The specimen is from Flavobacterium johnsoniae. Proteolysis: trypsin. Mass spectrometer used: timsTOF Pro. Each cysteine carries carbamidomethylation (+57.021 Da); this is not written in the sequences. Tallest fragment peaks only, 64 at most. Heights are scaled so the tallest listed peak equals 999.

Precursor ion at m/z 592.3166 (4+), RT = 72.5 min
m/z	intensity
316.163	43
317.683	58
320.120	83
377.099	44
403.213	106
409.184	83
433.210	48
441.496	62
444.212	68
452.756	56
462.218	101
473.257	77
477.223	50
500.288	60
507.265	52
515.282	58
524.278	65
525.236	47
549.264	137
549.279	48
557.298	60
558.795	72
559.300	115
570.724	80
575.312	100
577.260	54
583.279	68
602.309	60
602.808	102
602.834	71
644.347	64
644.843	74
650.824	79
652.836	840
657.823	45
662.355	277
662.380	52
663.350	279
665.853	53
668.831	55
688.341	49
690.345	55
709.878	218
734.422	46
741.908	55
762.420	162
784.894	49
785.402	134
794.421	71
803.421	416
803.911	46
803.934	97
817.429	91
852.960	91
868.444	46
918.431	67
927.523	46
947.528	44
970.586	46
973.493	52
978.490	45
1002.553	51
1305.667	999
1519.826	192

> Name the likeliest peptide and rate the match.
TKFDGIVSTITSNGKEIIEEGK (99%)

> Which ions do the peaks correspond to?
320.120: int FDG; 433.210: int FDGI; 444.212: y4-H2O; 462.218: y4; 473.257: y8²⁺; 549.264: b5; 557.298: y5-H2O; 558.795: y10²⁺; 575.312: y5; 602.309: y11²⁺; 644.347: b6-H2O; 652.836: y12²⁺; 662.355: b6; 794.421: y15-H2O²⁺; 803.421: y15²⁺; 817.429: y7; 852.960: y16²⁺; 927.523: y8-H2O; 1002.553: y9

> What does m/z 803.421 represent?
What appears at m/z 803.421 is y15²⁺, namely the last 15 residues (STITSNGKEIIEEGK), charge 2+.

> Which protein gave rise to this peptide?
Gas vesicle protein (SAMN05444388_10552, A0A1M5NN03), residues 49 to 70.

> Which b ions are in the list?
b5 and b6.

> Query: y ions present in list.
y4, y5, y7, y8, y9, y10, y11, y12, y15 and y16.